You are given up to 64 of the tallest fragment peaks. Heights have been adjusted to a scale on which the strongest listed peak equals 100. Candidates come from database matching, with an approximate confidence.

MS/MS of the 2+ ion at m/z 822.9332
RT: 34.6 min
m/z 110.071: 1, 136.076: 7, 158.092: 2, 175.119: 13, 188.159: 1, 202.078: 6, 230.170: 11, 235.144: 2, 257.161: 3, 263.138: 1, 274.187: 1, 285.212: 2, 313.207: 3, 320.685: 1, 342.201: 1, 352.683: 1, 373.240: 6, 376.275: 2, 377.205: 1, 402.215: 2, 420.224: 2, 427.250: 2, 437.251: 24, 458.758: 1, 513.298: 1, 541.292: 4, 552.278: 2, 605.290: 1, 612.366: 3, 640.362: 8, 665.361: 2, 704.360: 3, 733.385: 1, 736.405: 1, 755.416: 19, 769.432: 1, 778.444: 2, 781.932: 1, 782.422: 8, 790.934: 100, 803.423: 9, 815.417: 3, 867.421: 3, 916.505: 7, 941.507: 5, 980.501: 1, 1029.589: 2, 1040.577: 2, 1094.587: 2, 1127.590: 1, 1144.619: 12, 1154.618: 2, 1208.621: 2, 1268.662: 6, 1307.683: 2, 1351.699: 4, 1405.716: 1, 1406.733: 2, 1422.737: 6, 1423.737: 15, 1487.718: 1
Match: [+229.1629]-M[+15.9949]NNVYIIDYVR
Confidence: 99%
PTMs: a TMT 6/10/11-plex tag on the N-terminus and oxidation on M1
Monoisotopic mass: 1643.8544 Da
Matched intensity: 71%
Peak identities: precursor-CH4SO²⁺ = 790.93, y3 = 437.25, y1 = 175.12, b8-CH4SO = 1144.62, tag ion = 230.17, b5-CH4SO = 803.42, b4-CH4SO = 640.36, immonium Y = 136.08, b6-CH4SO = 916.51, y10 = 1268.66, y7 = 941.51, b3-CH4SO = 541.29, y2-NH3 = 257.16, b4 = 704.36, b5 = 867.42, y6 = 778.44, b7-CH4SO = 1029.59, y8 = 1040.58, y9 = 1154.62, b8 = 1208.62, b2-CH4SO = 427.25, y4 = 552.28, y3-NH3 = 420.22, y5 = 665.36, b9-CH4SO = 1307.68, y1-NH3 = 158.09, b6 = 980.50, y2 = 274.19, b3 = 605.29, b1 = 377.21, internal-IID = 342.20

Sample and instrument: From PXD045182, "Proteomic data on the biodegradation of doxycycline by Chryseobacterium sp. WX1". Material from Chryseobacterium sp. P567 was analysed. Sample details: strain: WX1; material: cells; time: 24 h; medium: doxycycline degradation medium. Digestion protease: trypsin. Peptides were fragmented with HCD and the spectra were recorded on Orbitrap Exploris 480.